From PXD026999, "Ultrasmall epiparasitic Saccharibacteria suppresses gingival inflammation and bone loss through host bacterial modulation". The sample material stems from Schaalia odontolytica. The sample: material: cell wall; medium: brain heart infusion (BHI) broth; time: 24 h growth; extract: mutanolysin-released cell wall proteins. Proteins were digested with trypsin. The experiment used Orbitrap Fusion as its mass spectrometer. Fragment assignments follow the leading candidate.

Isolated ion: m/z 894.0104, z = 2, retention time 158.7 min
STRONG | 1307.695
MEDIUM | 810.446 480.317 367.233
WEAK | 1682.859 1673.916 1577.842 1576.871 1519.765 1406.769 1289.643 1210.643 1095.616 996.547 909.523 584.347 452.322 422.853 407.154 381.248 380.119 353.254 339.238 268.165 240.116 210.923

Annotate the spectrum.
584.347 [y6] | 810.446 [y8 +PE] | 909.523 [y9 +V] | 996.547 [y10 +S] | 1095.616 [y11 +V] | 1210.643 [y12 +D] | 1307.695 [y13 +P] | 1406.769 [y14 +V] | 1576.871 [y16 +GL] | 1673.916 [y17 +P] | 268.165 [b3 +IPG] | 381.248 [b4 +L] | 480.317 [b5 +V] | 353.254 [a4] | 452.322 [a5] | 367.233 [internal PGLV]

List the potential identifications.
IPGLVPDVSVPEGAPIAR, probability 0.99

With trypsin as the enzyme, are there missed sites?
No missed cleavages.

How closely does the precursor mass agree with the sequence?
Theoretical m/z = 894.0067, thus error = +4.1 ppm.

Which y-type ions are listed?
y6, y8, y9, y10, y11, y12, y13, y14, y16 and y17.